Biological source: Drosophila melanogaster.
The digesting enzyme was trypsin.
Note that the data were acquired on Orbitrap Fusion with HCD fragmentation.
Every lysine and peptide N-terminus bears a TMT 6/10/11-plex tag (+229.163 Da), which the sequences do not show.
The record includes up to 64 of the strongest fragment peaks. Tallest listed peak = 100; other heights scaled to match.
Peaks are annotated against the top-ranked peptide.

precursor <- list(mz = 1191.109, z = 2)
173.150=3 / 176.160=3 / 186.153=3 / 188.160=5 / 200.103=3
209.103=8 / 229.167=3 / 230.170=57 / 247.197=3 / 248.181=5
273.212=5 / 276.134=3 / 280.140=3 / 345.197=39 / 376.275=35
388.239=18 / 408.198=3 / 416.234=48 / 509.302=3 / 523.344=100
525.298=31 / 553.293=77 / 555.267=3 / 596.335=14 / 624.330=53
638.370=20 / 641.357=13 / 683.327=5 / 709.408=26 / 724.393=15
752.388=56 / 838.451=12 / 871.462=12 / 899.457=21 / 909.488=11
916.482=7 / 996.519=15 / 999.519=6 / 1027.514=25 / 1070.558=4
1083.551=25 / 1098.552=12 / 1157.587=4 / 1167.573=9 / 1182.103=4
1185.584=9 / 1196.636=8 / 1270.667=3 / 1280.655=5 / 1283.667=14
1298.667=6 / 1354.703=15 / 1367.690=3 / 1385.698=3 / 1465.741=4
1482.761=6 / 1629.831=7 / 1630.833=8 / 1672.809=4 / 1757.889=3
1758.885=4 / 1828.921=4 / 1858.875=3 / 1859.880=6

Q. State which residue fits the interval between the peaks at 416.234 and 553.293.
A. The residue matching the gap of 137.059 is histidine (H), residue mass 137.059.

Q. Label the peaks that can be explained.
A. y2 (523.344) | b3 (553.293) | intact tag (230.170) | b5 (752.388) | b4 (624.330) | b2 (416.234) | b1 (345.197) | y1 (376.275) | a3 (525.298) | y4 (709.408) | y8 (1083.551) | b7 (1027.514) | b6 (899.457) | y3 (638.370) | a2 (388.239) | y11 (1354.703) | y7 (996.519) | a5 (724.393) | y10 (1283.667) | a4 (596.335) | b8 (1098.552) | a6 (871.462) | y5 (838.451) | y6 (909.488) | b9-H2O (1167.573) | b9 (1185.584) | internal AH (209.103) | y13+i (1630.833) | y9 (1196.636) | y13 (1629.831) | a7 (999.519) | b16+i (1859.880) | y12 (1482.761) | b10 (1298.667) | b10-H2O (1280.655) | y15 (1828.921) | a9 (1157.587) | y14+i (1758.885) | b14 (1672.809) | y12-NH3 (1465.741) | p-H2O^2 (1182.103) | a8 (1070.558) | y14 (1757.889) | internal AHA (280.140) | internal AQ (200.103) | internal AHAQ (408.198) | a10 (1270.667) | b11-H2O (1367.690) | internal QF (276.134) | b16 (1858.875) | b11 (1385.698)

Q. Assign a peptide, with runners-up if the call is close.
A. DAHAQFQASLSSAEADFK (99%)

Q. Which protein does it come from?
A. Spectrin alpha chain (alpha-Spec, P13395), residues 2079 to 2096.